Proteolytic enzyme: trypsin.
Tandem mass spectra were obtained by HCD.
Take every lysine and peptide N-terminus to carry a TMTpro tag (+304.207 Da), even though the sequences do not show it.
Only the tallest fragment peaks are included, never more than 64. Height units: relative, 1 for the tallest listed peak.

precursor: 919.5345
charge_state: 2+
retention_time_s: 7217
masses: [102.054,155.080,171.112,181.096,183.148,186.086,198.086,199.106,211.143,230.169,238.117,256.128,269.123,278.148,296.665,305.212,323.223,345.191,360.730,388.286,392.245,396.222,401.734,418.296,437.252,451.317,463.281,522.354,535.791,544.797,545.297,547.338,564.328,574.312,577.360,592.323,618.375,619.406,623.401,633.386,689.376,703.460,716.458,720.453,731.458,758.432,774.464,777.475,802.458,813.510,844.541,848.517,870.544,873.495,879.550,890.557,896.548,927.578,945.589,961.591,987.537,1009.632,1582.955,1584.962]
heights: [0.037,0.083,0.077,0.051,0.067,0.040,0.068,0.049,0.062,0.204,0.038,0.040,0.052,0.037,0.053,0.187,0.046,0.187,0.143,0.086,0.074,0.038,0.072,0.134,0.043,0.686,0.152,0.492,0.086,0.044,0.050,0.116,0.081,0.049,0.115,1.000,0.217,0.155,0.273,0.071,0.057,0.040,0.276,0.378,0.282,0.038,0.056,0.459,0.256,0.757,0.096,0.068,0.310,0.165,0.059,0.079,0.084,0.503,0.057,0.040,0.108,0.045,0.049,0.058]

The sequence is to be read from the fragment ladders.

Precursor m/z = 919.5345, charge = 2+, neutral mass = 1837.054 Da.

y series, read from the C-terminus, beginning at water plus a proton (19.018):
y1 451.317: +432.299 = K(+304.21)
y2 522.354: +71.037 = A
y3 619.406: +97.052 = P
y4 716.458: +97.052 = P
y5 813.510: +97.052 = P
Step from the final y ion to the whole peptide (MH+): 1024.55 = a stretch of undetermined residues

b-ion ladder, read starting at the N-terminus, from a single proton (1.007):
b1 418.296: +417.289 = L/I with the terminal +304.21
b2 547.338: +129.042 = E
b3 618.375: +71.037 = A
b4 731.458: +113.083 = L/I
b5 844.541: +113.083 = L/I

The complement of y 813.510 lies 181.02 from b 844.541: T(+79.97)

LEAIIT[Phospho]PPPAK is the matched peptide, and its calculated mass is 1837.061 Da. The mass differences alone cannot distinguish L from I.

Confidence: 0.99
Fragment ions:
102.054 Imm-E
305.212 whole tag
418.296 b(1)
451.317 y(1)
522.354 y(2)
545.297 y(7)-H2O^2
547.338 b(2)
618.375 b(3)
619.406 y(3)
703.460 a(4)
716.458 y(4)
731.458 b(4)
813.510 y(5)
844.541 b(5)
870.544 parent-H3PO4^2
896.548 y(6)-H3PO4
927.578 b(6)-H3PO4
1009.632 y(7)-H3PO4